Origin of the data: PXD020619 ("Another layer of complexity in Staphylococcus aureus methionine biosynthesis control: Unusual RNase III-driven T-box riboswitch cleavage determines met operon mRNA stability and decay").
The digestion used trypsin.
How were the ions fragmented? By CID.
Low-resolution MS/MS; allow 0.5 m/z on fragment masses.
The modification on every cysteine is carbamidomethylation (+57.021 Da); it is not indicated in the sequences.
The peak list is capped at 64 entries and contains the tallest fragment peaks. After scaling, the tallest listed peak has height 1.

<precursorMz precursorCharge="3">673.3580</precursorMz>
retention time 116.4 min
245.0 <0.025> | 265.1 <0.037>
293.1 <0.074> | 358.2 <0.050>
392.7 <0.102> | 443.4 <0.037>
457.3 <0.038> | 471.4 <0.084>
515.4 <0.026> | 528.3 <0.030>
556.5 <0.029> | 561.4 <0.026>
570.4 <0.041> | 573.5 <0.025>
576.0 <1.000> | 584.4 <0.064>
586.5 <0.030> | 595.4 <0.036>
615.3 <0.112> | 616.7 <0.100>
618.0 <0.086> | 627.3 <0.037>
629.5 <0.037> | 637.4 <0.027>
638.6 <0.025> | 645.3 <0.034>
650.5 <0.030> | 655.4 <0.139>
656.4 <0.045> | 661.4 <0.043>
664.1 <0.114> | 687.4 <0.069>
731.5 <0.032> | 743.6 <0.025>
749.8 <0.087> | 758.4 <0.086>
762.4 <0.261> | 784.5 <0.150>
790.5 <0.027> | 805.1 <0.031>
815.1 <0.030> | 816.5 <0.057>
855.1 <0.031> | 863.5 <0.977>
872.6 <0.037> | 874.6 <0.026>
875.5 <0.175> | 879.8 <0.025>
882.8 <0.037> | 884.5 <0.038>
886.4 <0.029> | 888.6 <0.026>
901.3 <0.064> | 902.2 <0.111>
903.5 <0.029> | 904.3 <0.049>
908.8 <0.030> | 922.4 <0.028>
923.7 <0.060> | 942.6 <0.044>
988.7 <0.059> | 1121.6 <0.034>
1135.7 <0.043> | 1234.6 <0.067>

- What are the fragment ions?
  265.1 (a2); 293.1 (b2); 392.7 (y7^2); 561.4 (b9^2); 573.5 (y5); 576.0 (y15^3); 618.0 (b10^2); 627.3 (y11^2); 687.4 (y6); 749.8 (y13-H2O^2 or y13-NH3^2); 758.4 (y13^2); 784.5 (y7); 815.1 (y14^2); 863.5 (y15^2); 875.5 (b7-H2O); 1121.6 (b9); 1234.6 (b10)

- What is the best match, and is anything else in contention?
  YEPLFDKVELPNGVELR
Assignment confidence: very strong
Next best: none found

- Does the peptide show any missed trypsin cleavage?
  Number missed: 1, directly after K7.

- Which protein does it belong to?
  NADH-dependent flavin oxidoreductase (NWMN_0826, A0A0H3KBS1), residues 5 to 21.